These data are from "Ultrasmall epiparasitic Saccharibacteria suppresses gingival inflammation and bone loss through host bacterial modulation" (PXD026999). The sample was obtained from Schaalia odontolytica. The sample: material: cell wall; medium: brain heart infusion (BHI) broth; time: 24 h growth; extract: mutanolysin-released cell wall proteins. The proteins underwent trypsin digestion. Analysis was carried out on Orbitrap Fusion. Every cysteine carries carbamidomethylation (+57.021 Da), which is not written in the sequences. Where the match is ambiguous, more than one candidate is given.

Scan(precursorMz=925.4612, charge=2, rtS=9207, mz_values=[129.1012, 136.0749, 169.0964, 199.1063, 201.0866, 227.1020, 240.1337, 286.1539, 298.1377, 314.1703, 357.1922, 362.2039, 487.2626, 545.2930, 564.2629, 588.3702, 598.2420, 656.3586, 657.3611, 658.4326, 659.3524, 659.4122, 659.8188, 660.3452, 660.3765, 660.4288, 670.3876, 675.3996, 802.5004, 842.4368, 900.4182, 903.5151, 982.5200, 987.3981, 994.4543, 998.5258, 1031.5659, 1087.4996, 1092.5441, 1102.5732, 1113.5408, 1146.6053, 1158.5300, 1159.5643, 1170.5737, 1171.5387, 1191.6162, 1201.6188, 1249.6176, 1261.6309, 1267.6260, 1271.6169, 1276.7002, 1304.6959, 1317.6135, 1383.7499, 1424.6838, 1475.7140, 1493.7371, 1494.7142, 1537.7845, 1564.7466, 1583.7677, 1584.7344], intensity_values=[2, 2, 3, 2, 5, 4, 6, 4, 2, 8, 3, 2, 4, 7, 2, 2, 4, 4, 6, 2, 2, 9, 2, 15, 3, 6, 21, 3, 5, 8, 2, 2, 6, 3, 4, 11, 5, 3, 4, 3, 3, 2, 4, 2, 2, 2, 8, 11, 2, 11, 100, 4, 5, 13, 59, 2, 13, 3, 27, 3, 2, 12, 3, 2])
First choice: VWAPEPGN(+0.98)GVGDPVEVAR (0.90)
PTMs: deamidation on N8
Molecular formula: C82H124N22O27
Calculated mass: 1848.9006 Da
Precursor error: +3.9 ppm
Matched intensity: 37%
Backbone bonds with an ion: 7 of 17
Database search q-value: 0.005
Protein match: Signal recognition particle protein (ffh, A0A857AB05)
Residues: 158-175
Protein's organism: Schaalia odontolytica
Residues whose order the peaks leave open: V1-W2, P4-E5, G7-N8, G9-V10, G11-D12, P13-R18
Annotation: 169.0964 [internal-AP]; 199.1063 [internal-PE-CO]; 227.1020 [internal-PE]; 286.1539 [b2]; 298.1377 [internal-APE]; 357.1922 [b3]; 670.3876 [y6]; 842.4368 [y8]; 998.5258 [y10]; 1170.5737 [y12]; 1249.6176 [y13-H2O]; 1267.6260 [y13]; 1475.7140 [y15-H2O]; 1564.7466 [y16]